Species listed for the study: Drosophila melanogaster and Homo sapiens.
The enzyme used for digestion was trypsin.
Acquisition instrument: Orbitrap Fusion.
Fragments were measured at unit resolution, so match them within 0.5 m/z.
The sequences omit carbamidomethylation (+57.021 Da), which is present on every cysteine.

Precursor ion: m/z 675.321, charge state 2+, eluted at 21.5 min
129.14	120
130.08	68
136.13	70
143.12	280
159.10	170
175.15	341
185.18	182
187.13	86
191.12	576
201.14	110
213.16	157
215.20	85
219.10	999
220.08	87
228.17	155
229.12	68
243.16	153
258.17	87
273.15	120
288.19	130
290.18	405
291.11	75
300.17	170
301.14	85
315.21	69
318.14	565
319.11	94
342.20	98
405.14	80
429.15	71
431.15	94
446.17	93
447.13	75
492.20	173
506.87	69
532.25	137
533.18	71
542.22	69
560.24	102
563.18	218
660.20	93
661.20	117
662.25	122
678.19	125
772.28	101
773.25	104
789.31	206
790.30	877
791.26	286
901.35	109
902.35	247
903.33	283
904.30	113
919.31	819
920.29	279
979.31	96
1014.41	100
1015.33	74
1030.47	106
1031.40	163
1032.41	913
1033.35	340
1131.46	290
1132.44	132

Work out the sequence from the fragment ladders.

The uncharged mass of the precursor at m/z 675.321 (2+) is 1348.627 Da.

y ladder, starting at 19.018 for water plus a proton, read from the C-terminus:
y1 175.15: +156.13 = R
y3 405.14: +229.99 = maybe D + D, or E + T, or M + V; order not shown
y4 492.20: +87.06 = S
y5 563.18: +70.98 = A
y7 790.30: +227.12 = maybe A + R, or K/Q + V, or L/I + N; order not shown
y8 919.31: +129.01 = E
y9 1032.41: +113.10 = L/I
y10 1131.46: +99.05 = V
Beyond the last y ion, up to the whole peptide (MH+): 218.17 = maybe A + F, or A + M(+15.99), or M + S; order not shown

Reading from the N-terminal end, the b series starts at a proton (1.007):
b2 219.10: +218.09 = maybe A + F, or A + M(+15.99), or M + S; order not shown
b3 318.14: +99.04 = V
b4 431.15: +113.01 = L/I
b5 560.24: +129.09 = E

From these steps alone: [gap 218.09]VLE[gap 227.12]AS[gap 229.99]R. L is written for L/I.

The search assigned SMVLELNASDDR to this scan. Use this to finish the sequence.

Gap 218.09 -> SM (218.073)
Gap 227.12 -> LN (227.127)
Gap 229.99 -> DD (230.054)
The peptide's calculated mass is 1348.629 Da.

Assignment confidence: firm
Annotation: 175.15 is y1 | 191.12 is a2 | 201.14 is b2-H2O | 219.10 is b2 | 273.15 is y2-NH3 | 290.18 is y2 or a3 | 300.17 is b3-H2O | 318.14 is b3 | 405.14 is y3 | 431.15 is b4 | 492.20 is y4 | 532.25 is a5 | 542.22 is b5-H2O | 560.24 is b5 | 563.18 is y5 | 660.20 is y6-NH3 | 772.28 is y7-H2O | 773.25 is y7-NH3 | 790.30 is y7 | 791.26 is y7 isotope | 901.35 is y8-H2O | 902.35 is y8-NH3 | 919.31 is y8 | 920.29 is y8 isotope | 1014.41 is y9-H2O | 1015.33 is y9-H2O isotope | 1032.41 is y9 | 1033.35 is y9 isotope | 1131.46 is y10 | 1132.44 is y10 isotope